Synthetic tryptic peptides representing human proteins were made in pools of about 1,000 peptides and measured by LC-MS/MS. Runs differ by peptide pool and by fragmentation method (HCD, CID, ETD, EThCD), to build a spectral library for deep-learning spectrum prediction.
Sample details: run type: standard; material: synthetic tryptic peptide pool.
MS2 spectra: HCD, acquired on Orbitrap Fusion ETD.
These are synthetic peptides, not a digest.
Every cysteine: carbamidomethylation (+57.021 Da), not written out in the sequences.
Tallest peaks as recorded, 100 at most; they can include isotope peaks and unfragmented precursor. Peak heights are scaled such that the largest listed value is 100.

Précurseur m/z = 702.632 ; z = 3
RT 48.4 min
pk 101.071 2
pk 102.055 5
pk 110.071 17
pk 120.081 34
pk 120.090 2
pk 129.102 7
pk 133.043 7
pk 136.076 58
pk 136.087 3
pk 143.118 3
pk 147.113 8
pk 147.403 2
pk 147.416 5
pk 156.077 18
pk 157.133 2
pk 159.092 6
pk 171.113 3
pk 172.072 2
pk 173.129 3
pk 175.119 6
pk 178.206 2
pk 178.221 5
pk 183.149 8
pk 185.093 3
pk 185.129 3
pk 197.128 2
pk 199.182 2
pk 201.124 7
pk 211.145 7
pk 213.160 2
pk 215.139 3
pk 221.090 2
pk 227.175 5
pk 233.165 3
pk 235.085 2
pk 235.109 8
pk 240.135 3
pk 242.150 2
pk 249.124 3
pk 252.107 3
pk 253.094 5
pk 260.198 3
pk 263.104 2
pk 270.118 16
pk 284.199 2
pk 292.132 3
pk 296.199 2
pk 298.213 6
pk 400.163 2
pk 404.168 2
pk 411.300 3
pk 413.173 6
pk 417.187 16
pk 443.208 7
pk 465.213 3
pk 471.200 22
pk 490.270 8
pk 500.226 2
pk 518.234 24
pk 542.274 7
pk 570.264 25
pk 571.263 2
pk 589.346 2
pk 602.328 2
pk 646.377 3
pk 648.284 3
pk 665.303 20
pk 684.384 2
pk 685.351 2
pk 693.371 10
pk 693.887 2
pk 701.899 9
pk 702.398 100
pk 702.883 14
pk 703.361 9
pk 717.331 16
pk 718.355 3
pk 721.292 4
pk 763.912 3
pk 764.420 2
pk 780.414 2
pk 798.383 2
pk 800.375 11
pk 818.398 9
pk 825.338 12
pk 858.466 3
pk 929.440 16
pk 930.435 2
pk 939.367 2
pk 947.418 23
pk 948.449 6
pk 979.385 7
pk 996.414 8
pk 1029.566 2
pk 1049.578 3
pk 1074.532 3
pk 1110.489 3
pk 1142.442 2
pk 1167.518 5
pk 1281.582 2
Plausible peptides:
* DFAHVFTEYGNCFTFNH (0.99)
Molecular formula: C97H124N24O28S
Share of listed intensity explained: 58%
Bond coverage: 14 of 16
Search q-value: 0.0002
Measured neutral mass: 2104.874 Da
Peptide ends: one end was not made by the enzyme
Annotation: y1 (156.077) | y2 (270.118) | y3 (417.187) | y4 (518.234) | y5 (665.303) | y6 (825.338) | y6(2+) (413.173) | y7 (939.367) | y8 (996.414) | b2 (263.104) | b4 (471.200) | b5 (570.264) | b6 (717.331) | b7 (818.398) | b8 (947.418) | b9 (1110.489) | b10 (1167.518) | b11 (1281.582) | b12(2+) (721.292) | y2-H2O (252.107) | y2-NH3 (253.094) | y3-NH3 (400.163) | y4-H2O (500.226) | y5-NH3 (648.284) | y6-H2O(2+) (404.168) | y8-NH3 (979.385) | y9-NH3 (1142.442) | b7-H2O (800.375) | b8-H2O (929.440) | b8-H2O(2+) (465.213) | a2 (235.109) | a4 (443.208) | a5 (542.274) | int. GN (172.072) | int. YG (221.090) | int. FT (249.124) | imm. E (102.055) | imm. H (110.071) | imm. F (120.081) | imm. C(cam) (133.043) | imm. Y (136.076) | b5 isotope (571.263) | b8-H2O isotope (930.435)